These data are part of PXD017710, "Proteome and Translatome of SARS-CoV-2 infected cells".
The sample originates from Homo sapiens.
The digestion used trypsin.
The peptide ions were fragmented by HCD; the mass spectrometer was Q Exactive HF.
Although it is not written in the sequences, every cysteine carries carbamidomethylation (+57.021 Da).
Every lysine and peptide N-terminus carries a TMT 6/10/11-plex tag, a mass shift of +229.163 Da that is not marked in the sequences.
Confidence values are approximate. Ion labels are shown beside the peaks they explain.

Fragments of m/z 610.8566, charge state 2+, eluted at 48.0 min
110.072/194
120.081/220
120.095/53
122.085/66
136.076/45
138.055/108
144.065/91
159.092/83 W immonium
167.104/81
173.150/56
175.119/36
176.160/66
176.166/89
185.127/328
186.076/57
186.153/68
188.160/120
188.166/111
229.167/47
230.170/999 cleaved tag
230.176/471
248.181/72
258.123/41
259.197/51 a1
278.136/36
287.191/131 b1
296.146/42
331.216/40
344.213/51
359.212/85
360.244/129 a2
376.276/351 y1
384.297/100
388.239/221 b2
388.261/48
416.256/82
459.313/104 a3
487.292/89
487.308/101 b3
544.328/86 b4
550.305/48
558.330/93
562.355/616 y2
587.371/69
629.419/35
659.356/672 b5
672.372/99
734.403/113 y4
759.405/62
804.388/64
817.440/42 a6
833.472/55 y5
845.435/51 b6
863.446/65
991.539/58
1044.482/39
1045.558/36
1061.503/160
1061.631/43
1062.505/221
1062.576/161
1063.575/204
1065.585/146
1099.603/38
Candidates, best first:
1. GTVGDWK, probability 99%
Modified residues: only the fixed ones | Molecular formula: C50[13C]8H91N11[15N]2O15 | Theoretical neutral mass: 1219.6967 Da | Error: +1.6 ppm | Intensity explained: 45% | Bonds covered: 6 of 6 | Protein: Sulfotransferase 1C2 (SULT1C2, O00338) | Residues: 260-266 | Taxon: Homo sapiens